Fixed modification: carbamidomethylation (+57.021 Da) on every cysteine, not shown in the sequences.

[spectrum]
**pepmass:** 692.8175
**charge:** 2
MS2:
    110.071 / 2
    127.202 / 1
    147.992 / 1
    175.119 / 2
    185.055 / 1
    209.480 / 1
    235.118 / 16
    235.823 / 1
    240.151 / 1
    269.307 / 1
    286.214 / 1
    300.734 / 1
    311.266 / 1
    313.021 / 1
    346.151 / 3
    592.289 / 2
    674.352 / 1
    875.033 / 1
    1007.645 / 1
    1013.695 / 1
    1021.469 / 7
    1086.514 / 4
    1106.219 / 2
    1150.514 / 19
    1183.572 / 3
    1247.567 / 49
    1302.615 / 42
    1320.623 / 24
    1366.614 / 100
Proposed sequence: HPEAEM(+15.99)AQNSVR (90%)
Formula: C55H89N19O21S
Calculated mass: 1383.6201 Da
Precursor error: +0.2 ppm
Cleavages seen: 5 of 11
From protein: Junction plakoglobin (Jup, Q02257)
Protein positions: 466-477
Measured neutral mass: 1383.620 Da
Residues the ladder does not order: A4-M6, A7-V11
Interpreted peaks:
110.071 immonium H
175.119 y1+
235.118 b2+
346.151 b3-H2O+
674.352 y6+
1021.469 y9+
1086.514 y10-CH4SO+
1150.514 y10+
1183.572 y11-CH4SO+
1247.567 y11+

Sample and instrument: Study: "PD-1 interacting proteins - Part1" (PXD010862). The biological source of the sample is Mus musculus. Short-term expanded CD4+ T cells were lysed in n-dodecyl-β-maltoside buffer. Affinity purification was on Strep-Tactin beads with D-biotin elution, then tryptic digestion. Analysis was on an Orbitrap Fusion Lumos using DDA HCD for the spectral library and SWATH-MS for quantification. Sample details: material: CD4+ effector T cells; extract: Strep-Tactin affinity purification of PD-1 complexes. Proteins were subjected to digestion with trypsin. Acquisition was done on Orbitrap Fusion Lumos. Charge deconvolution was applied to those fragments whose charge was readable.